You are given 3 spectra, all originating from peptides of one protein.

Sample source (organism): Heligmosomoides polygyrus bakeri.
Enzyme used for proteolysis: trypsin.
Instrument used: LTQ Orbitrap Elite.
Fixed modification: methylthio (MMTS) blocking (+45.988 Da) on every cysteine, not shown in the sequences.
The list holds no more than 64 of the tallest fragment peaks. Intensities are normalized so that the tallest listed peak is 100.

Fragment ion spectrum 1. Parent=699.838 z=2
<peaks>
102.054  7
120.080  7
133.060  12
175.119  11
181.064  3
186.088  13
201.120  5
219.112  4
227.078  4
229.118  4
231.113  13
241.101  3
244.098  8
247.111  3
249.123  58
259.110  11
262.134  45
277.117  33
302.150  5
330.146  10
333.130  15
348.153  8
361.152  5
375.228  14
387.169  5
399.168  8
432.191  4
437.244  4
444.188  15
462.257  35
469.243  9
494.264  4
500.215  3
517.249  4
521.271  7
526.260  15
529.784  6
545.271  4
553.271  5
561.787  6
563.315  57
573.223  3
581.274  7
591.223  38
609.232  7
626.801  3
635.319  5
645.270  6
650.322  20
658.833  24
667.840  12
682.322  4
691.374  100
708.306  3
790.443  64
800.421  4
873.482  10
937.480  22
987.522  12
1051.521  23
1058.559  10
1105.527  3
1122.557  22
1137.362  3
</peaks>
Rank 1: EFANM[Oxidation]VQTSISR
Chance of being right: 99%
Matched peaks:
<peaks>
102.054  7 "a1"
120.080  7 "F immonium"
133.060  12 "?"
175.119  11 "y1"
181.064  3 "?"
186.088  13 "AN internal"
201.120  5 "?"
219.112  4 "FA internal"
227.078  4 "?"
229.118  4 "?"
231.113  13 "?"
241.101  3 "?"
244.098  8 "?"
247.111  3 "M[Oxidation]V internal"
249.123  58 "a2"
259.110  11 "b2-H2O"
262.134  45 "?"
277.117  33 "b2"
302.150  5 "?"
330.146  10 "b3-H2O"
333.130  15 "?"
348.153  8 "b3"
361.152  5 "NM[Oxidation]V internal"
375.228  14 "y3"
387.169  5 "?"
399.168  8 "?"
432.191  4 "ANM[Oxidation]V internal"
437.244  4 "y8-CH4SO 2+"
444.188  15 "b4-H2O"
462.257  35 "?"
469.243  9 "y8 2+"
494.264  4 "y9-CH4SO 2+"
500.215  3 "?"
517.249  4 "y9-H2O 2+"
521.271  7 "?"
526.260  15 "y9 2+"
529.784  6 "y10-CH4SO 2+"
545.271  4 "?"
553.271  5 "y10-NH3 2+"
561.787  6 "y10 2+"
563.315  57 "y5"
573.223  3 "?"
581.274  7 "?"
591.223  38 "b5-H2O"
609.232  7 "b5"
626.801  3 "y11-NH3 2+"
635.319  5 "y11 2+"
645.270  6 "?"
650.322  20 "?"
658.833  24 "?"
667.840  12 "precursor-CH4SO 2+"
682.322  4 "?"
691.374  100 "y6"
708.306  3 "b6"
790.443  64 "y7"
800.421  4 "?"
873.482  10 "y8-CH4SO"
937.480  22 "y8"
987.522  12 "y9-CH4SO"
1051.521  23 "y9"
1058.559  10 "y10-CH4SO"
1105.527  3 "y10-NH3"
1122.557  22 "y10"
1137.362  3 "?"
</peaks>

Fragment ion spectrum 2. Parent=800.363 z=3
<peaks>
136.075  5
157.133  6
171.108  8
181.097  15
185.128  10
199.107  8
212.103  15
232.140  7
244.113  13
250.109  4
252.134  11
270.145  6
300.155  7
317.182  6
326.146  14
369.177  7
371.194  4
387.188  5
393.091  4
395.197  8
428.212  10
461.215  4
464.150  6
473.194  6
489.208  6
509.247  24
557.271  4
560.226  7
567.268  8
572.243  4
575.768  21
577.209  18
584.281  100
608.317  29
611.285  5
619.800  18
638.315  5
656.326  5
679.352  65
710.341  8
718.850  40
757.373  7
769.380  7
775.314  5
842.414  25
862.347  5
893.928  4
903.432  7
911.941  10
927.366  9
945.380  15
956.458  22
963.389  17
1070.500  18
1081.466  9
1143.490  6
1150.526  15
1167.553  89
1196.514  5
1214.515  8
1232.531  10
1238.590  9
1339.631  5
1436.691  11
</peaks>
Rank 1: LADQCPTSTPTAPNNYAVNYGR
Chance of being right: 99%
Matched peaks:
<peaks>
136.075  5 "Y immonium"
157.133  6 "a2"
171.108  8 "?"
181.097  15 "PT-H2O internal"
185.128  10 "b2"
199.107  8 "PT internal"
212.103  15 "PN internal"
232.140  7 "y2"
244.113  13 "?"
250.109  4 "?"
252.134  11 "PTA-H2O internal"
270.145  6 "PTA internal"
300.155  7 "b3"
317.182  6 "?"
326.146  14 "PNN internal"
369.177  7 "?"
371.194  4 "TPTA internal"
387.188  5 "PTST internal"
393.091  4 "DQC internal"
395.197  8 "?"
428.212  10 "b4"
461.215  4 "?"
464.150  6 "?"
473.194  6 "?"
489.208  6 "PNNY internal"
509.247  24 "y4"
557.271  4 "?"
560.226  7 "?"
567.268  8 "?"
572.243  4 "?"
575.768  21 "y10-NH3 2+"
577.209  18 "b5"
584.281  100 "y10 2+"
608.317  29 "y5"
611.285  5 "y11-NH3 2+"
619.800  18 "y11 2+"
638.315  5 "?"
656.326  5 "?"
679.352  65 "y6"
710.341  8 "y13-NH3 2+"
718.850  40 "y13 2+"
757.373  7 "?"
769.380  7 "y14 2+"
775.314  5 "b7"
842.414  25 "y7"
862.347  5 "b8"
893.928  4 "?"
903.432  7 "y17-NH3 2+"
911.941  10 "y17 2+"
927.366  9 "?"
945.380  15 "b9-H2O"
956.458  22 "y8"
963.389  17 "b9"
1070.500  18 "y9"
1081.466  9 "?"
1143.490  6 "y21 2+"
1150.526  15 "y10-NH3"
1167.553  89 "y10"
1196.514  5 "?"
1214.515  8 "b12-H2O"
1232.531  10 "b12"
1238.590  9 "y11"
1339.631  5 "y12"
1436.691  11 "y13"
</peaks>

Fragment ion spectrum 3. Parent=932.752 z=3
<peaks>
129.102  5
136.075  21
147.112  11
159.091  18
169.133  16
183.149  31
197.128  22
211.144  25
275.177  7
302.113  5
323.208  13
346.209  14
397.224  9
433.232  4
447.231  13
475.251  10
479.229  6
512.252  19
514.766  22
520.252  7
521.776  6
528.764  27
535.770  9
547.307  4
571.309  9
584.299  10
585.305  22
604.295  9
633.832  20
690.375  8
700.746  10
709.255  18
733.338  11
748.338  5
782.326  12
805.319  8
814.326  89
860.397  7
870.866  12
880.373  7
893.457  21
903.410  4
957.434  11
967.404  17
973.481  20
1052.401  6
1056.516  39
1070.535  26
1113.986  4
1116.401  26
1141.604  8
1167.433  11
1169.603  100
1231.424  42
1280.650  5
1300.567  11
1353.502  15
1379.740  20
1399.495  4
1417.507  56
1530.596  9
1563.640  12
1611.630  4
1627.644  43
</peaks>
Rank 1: VPPKPENMYLPIWDCSM[Oxidation]EEEAQK
Chance of being right: 99%
Matched peaks:
<peaks>
129.102  5 "y1-H2O"
136.075  21 "Y immonium"
147.112  11 "y1"
159.091  18 "W immonium"
169.133  16 "a2"
183.149  31 "LP-CO internal"
197.128  22 "b2"
211.144  25 "LP internal"
275.177  7 "?"
302.113  5 "WD internal"
323.208  13 "PPK internal"
346.209  14 "y3"
397.224  9 "PIW internal"
433.232  4 "?"
447.231  13 "b8 2+"
475.251  10 "y4"
479.229  6 "?"
512.252  19 "PIWD internal"
514.766  22 "?"
520.252  7 "b9-NH3 2+"
521.776  6 "?"
528.764  27 "b9 2+"
535.770  9 "?"
547.307  4 "?"
571.309  9 "?"
584.299  10 "?"
585.305  22 "b10 2+"
604.295  9 "y5"
633.832  20 "b11 2+"
690.375  8 "b12 2+"
700.746  10 "y11-NH3 2+"
709.255  18 "y11 2+"
733.338  11 "y6"
748.338  5 "PENMYL internal"
782.326  12 "y13-CH4SO 2+"
805.319  8 "y13-H2O 2+"
814.326  89 "y13 2+"
860.397  7 "?"
870.866  12 "y14 2+"
880.373  7 "y7"
893.457  21 "b8"
903.410  4 "y8-CH4SO"
957.434  11 "?"
967.404  17 "y8"
973.481  20 "?"
1052.401  6 "y9-CH4SO"
1056.516  39 "b9"
1070.535  26 "?"
1113.986  4 "?"
1116.401  26 "y9"
1141.604  8 "a10"
1167.433  11 "y10-CH4SO"
1169.603  100 "b10"
1231.424  42 "y10"
1280.650  5 "?"
1300.567  11 "y21 2+"
1353.502  15 "y11-CH4SO"
1379.740  20 "b12"
1399.495  4 "y11-H2O"
1417.507  56 "y11"
1530.596  9 "y12"
1563.640  12 "y13-CH4SO"
1611.630  4 "?"
1627.644  43 "y13"
</peaks>

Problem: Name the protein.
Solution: Venom allergen/ancylostoma secreted protein-like 9 (G4XWX8).

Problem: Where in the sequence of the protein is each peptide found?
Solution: VPPKPENMYLPIWDCSMEEEAQK (67-89), LADQCPTSTPTAPNNYAVNYGR (90-111), EFANMVQTSISR (146-157).

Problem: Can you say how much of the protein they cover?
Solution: 57 of 443 residues covered (13%).